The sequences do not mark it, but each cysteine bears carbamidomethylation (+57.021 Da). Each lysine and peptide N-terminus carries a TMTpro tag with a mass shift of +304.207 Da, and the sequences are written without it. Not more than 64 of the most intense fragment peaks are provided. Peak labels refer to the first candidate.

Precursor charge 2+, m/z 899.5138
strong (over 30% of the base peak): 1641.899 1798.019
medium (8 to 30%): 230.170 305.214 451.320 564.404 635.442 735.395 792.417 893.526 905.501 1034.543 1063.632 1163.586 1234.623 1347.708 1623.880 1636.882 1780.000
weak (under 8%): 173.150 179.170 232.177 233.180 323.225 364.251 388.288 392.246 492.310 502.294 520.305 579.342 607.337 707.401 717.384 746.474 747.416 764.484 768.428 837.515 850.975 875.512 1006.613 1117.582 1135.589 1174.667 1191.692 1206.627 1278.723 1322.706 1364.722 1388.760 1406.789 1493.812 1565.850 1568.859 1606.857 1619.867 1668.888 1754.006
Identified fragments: [(451.320, "y1 +K"), (564.404, "y2 +L"), (635.442, "y3 +A"), (764.484, "y4 +E"), (893.526, "y5 +E"), (1006.613, "y6 +I"), (1063.632, "y7 +G"), (1191.692, "y8 +Q"), (1278.723, "y9 +S"), (1406.789, "y10 +Q"), (392.246, "b1 +S"), (520.305, "b2 +Q"), (607.337, "b3 +S"), (735.395, "b4 +Q"), (792.417, "b5 +G"), (905.501, "b6 +I"), (1034.543, "b7 +E"), (1163.586, "b8 +E"), (1234.623, "b9 +A"), (1347.708, "b10 +L"), (746.474, "y4-H2O"), (875.512, "y5-H2O"), (1174.667, "y8-NH3"), (1388.760, "y10-H2O"), (502.294, "b2-H2O"), (717.384, "b4-H2O"), (364.251, "a1"), (492.310, "a2"), (579.342, "a3"), (707.401, "a4"), (1135.589, "a8"), (1206.627, "a9"), (1798.019, "prec"), (305.214, "cleaved tag")]
Putative peptide: SQSQGIEEALK
Match probability: 99%
Mods: only the fixed ones; Molecular formula: C65[13C]14H134N16[15N]4O26; Calculated mass: 1797.0129 Da; Bond coverage: 10 of 10; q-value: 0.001; Protein: Vinculin (VCL, A0A9F2N7E9); Position in protein: 218-228; Species: Python bivittatus; Measured neutral mass: 1797.013 Da; Specificity: one end was not made by the enzyme

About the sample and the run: The sample was obtained from Python bivittatus. The sample: material: heart ventricle tissue; mixed: pooled feeding timepoints (TMT multiplex). The peptides come from proteins digested with trypsin. Acquisition was done on Q Exactive HF-X. Fragment peaks have been charge-reduced to 1+ wherever their charge could be determined.